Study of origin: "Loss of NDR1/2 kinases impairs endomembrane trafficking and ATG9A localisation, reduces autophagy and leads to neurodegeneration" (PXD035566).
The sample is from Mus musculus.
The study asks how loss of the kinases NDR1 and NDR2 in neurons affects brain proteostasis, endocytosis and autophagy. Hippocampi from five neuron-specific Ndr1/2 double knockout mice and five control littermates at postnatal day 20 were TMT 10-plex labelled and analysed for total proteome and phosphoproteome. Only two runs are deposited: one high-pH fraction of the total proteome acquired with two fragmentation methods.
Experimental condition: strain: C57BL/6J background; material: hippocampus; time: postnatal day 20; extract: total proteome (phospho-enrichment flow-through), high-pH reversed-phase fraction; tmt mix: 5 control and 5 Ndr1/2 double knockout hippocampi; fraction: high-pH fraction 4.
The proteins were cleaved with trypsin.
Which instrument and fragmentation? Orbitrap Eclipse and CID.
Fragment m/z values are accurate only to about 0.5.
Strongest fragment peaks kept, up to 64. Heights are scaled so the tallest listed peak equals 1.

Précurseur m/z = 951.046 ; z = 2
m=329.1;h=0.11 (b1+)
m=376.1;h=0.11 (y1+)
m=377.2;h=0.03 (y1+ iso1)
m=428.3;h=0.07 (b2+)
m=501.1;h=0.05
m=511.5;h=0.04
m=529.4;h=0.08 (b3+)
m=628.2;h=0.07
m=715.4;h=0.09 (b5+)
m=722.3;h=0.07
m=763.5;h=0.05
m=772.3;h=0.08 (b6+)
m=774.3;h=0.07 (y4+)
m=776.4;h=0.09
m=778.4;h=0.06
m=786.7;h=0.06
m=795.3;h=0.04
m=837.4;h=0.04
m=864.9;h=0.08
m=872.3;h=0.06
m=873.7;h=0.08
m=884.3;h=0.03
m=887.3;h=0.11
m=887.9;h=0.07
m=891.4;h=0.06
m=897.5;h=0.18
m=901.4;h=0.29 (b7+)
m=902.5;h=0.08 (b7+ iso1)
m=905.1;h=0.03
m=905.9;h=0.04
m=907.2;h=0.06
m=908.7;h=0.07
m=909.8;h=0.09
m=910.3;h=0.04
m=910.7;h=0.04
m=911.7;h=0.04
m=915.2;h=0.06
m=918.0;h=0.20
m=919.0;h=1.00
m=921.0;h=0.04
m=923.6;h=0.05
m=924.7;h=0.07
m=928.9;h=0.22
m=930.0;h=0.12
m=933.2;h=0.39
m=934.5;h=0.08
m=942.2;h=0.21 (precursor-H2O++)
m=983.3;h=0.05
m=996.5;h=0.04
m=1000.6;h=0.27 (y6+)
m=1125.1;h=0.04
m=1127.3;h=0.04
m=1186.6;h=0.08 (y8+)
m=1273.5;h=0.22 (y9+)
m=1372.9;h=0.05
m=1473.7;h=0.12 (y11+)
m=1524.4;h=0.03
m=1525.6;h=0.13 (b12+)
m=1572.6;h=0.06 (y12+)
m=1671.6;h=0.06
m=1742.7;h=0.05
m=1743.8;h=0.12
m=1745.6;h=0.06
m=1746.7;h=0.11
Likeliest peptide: (tmt)-VVTVSGEPEQNRK(tmt)
Est. probability: 99%
PTMs: a TMT 6/10/11-plex tag on the N-terminus and a TMT 6/10/11-plex tag on K13
Formula: C76[13C]8H143N21[15N]2O26
Bonds covered: 9 of 12
Observed mass: 1900.077 Da
Residues the ladder does not order: P8-E9, Q10-R12